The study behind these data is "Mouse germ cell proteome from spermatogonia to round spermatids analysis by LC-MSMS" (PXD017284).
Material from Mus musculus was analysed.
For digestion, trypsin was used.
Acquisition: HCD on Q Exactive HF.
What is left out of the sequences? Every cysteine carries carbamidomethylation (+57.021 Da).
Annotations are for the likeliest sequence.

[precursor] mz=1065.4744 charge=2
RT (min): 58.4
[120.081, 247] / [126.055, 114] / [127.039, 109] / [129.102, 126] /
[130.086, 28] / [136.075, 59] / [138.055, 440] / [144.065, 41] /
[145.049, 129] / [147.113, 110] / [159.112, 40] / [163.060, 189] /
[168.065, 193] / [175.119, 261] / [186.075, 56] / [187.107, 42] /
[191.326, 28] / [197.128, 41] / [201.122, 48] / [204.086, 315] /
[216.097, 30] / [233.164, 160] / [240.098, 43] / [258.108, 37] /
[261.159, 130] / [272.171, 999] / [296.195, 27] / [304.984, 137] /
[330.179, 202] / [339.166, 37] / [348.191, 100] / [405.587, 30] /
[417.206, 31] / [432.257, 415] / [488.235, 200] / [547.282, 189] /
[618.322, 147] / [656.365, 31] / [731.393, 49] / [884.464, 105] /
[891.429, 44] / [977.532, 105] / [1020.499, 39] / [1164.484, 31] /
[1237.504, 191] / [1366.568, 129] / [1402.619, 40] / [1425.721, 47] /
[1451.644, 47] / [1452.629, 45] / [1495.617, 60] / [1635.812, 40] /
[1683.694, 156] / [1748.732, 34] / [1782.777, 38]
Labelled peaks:
* 120.08 = F immonium
* 175.12 = y1
* 233.16 = a2
* 261.16 = b2
* 330.18 = b3-H2O
* 348.19 = b3
* 432.26 = y4
* 547.28 = y5
* 618.32 = y6
* 731.39 = y7
* 891.43 = y8
* 1366.57 = y12
* 1495.62 = y13
* 1683.69 = y15
* 1782.78 = y16
Call: FLSVSTEEGCECLAN(deam)GISR (secure)
Mods: deamidation on N15 | Elemental formula: C87H140N24O34S2 | Calculated mass: 2128.9405 Da | Precursor error: -2.9 ppm | Share of listed intensity explained: 34% | Cleavages seen: 11 of 18 | Protein match: Protein DOP1A (Dop1a, Q8BL99) | Taxon: Mus musculus | Residues whose order the peaks leave open: F1-L2, S5-T6, E8-E11, G16-S18